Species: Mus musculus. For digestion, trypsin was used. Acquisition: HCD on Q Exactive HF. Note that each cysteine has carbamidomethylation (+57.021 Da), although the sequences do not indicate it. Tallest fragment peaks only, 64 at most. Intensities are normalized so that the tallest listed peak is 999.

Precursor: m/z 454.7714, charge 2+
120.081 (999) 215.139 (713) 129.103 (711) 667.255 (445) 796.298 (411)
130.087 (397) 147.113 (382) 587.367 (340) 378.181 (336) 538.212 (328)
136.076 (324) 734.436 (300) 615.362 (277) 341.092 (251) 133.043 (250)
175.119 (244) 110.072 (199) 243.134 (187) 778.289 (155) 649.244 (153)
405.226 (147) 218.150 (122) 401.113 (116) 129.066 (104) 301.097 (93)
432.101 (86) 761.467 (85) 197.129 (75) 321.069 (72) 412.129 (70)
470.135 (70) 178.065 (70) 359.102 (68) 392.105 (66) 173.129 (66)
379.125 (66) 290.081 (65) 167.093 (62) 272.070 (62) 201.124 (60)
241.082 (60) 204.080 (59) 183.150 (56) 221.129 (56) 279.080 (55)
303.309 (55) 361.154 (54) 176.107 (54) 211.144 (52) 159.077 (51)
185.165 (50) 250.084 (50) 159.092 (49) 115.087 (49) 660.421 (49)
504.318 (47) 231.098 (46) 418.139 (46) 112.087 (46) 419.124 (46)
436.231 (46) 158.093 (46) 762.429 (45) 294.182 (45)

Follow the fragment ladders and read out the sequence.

With m/z 454.7714 and charge 2+, the precursor has a neutral mass of 907.528 Da.

y series, read from the C-terminus, beginning at water plus a proton (19.018):
y1 147.113: +128.095 = K
y2 294.182: +147.069 = F
y4 504.318: +210.136 = a gap (could be L/I + P, in either order)
y5 660.421: +156.103 = R
y6 761.467: +101.046 = T
Between the last y ion and the whole peptide (MH+): 147.07 = F

b ladder, starting at 1.007 for a proton, read from the N-terminus:
b(n) 405.226: +404.219 = residues left unassigned
b(n) 615.362: +210.136 = a gap (could be L/I + P, in either order)
b(n) 762.429: +147.067 = F
From the final b ion to the full peptide (MH+, water subtracted): 128.10 = K

Combined: FTR[210.136]FK. These steps give only the mass of each gap.

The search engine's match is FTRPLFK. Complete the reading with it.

- PL: calculated 210.137, observed 210.136
Its calculated mass is 907.528 Da, and the precursor gives 907.528.

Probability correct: 99%
Ions assigned: [(112.087, "immonium R-NH3"), (120.081, "immonium F"), (129.103, "y1-H2O"), (130.087, "y1-NH3"), (147.113, "y1"), (221.129, "a2"), (294.182, "y2"), (405.226, "b3"), (504.318, "y4"), (587.367, "a5"), (615.362, "b5"), (660.421, "y5"), (734.436, "a6"), (761.467, "y6"), (762.429, "b6")]